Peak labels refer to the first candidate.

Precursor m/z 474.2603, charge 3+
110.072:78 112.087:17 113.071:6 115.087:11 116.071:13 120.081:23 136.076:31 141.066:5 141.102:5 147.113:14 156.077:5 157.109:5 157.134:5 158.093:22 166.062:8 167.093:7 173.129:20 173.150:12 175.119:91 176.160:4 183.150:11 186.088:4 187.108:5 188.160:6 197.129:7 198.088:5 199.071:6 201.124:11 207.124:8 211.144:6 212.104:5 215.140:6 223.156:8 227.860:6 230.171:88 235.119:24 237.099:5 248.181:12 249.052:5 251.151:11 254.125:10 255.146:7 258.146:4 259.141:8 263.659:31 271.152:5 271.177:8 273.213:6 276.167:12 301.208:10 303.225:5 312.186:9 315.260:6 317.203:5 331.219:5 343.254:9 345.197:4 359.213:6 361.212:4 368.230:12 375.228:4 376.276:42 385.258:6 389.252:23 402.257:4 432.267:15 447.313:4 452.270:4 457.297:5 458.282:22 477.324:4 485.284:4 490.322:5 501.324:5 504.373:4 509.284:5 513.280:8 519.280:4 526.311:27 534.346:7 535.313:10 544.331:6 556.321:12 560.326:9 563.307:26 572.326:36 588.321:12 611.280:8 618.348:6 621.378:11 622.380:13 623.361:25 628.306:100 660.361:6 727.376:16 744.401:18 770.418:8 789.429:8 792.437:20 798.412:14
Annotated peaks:
immonium H	110.072
immonium R-17	112.087
y1-18	157.109
y1-17	158.093
y1	175.119
b2-17	254.125
y4-17(2+)	255.146
y2-17	259.141
y4(2+)	263.659
b2	271.152
y2	276.167
y5(2+)	312.186
y3	389.252
a4	485.284
y4-17	509.284
b4	513.280
y4	526.311
b5-17	611.280
y5	623.361
b5	628.306
b6	727.376
a7	770.418
b7	798.412
Sequence: NRLEDVAPHLTR
Confidence: 99%
Modifications: none
Molecular formula: C60H101N21O19
Calculated monoisotopic mass: 1419.7583 Da
Matched intensity: 39%
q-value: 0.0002

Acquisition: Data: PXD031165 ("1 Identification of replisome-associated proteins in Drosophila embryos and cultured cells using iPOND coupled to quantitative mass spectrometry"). The biological source of the sample is Drosophila melanogaster. Sample conditions: extract: iPOND streptavidin pull-down of EdU-labelled nascent chromatin; multiplexed conditions: EdU pulse and thymidine chase replicates. Enzymatic digestion was performed using trypsin. The peptide ions were fragmented by HCD.